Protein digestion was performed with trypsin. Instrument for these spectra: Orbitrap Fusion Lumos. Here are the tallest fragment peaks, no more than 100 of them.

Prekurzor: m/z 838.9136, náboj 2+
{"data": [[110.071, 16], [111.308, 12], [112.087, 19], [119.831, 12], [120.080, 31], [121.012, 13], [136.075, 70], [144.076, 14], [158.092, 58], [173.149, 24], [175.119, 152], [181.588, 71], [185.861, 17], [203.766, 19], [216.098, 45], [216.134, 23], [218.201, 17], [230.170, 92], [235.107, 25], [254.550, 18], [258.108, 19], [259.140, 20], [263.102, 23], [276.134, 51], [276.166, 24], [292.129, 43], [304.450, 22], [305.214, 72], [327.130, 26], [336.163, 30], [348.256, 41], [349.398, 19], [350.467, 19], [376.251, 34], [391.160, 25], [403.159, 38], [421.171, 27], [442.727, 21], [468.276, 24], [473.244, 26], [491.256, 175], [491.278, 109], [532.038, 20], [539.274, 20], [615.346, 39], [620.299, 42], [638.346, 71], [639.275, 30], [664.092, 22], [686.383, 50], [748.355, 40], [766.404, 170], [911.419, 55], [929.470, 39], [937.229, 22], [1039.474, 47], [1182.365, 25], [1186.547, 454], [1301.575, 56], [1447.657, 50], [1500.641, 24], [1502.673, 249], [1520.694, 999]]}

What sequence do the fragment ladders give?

Converting the precursor at m/z 838.9136 (2+) to neutral mass gives 1675.813 Da.

Beginning at water plus a proton (19.018), read the y ions from the C-terminus:
y1 175.119: +156.101 = R
y2 276.166: +101.047 = T
y4 491.256: +215.090 = a mass that would fit N + T, or Q + S
y5 620.299: +129.043 = E
y6 748.355: +128.056 = Q
y7 911.419: +163.064 = Y
y8 1039.474: +128.055 = Q
y10 1301.575: +262.101 = a mass that would fit D + F
Step from the final y ion to the whole peptide (MH+): 375.24 = A with the terminal +304.21

The b-ion series, read from the N-terminus, with a start of 1.007 (one proton):
b1 376.251: +375.244 = A with the terminal +304.21
b2 491.278: +115.027 = D
b3 638.346: +147.068 = F
b4 766.404: +128.058 = Q
b5 929.470: +163.066 = Y

Together the steps give [TMTpro]-ADFQYQE<215.090>TR, with each open stretch written as its mass.

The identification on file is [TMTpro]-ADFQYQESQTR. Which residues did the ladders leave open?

The gap of 215.090 is SQ, calculated 215.091.
Its calculated mass is 1675.813 Da, and the precursor gives 1675.813.

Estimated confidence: very high, 99%
Ion assignments:
491.256 y4
766.404 b4
175.119 y1
491.278 b2
305.214 whole tag
638.346 b3
136.075 Y immonium
158.092 y1-NH3
1301.575 y10
911.419 y7
276.134 int FQ
1039.474 y8
216.098 int SQ
292.129 int QY
620.299 y5
348.256 a1
748.355 y6
929.470 b5
403.159 int YQE-H2O
376.251 b1
120.080 F immonium
421.171 int YQE
473.244 y4-H2O
391.160 int DFQ
235.107 int DF-CO
276.166 y2
263.102 int DF
259.140 y2-NH3
258.108 int QE
112.087 R-NH3 immonium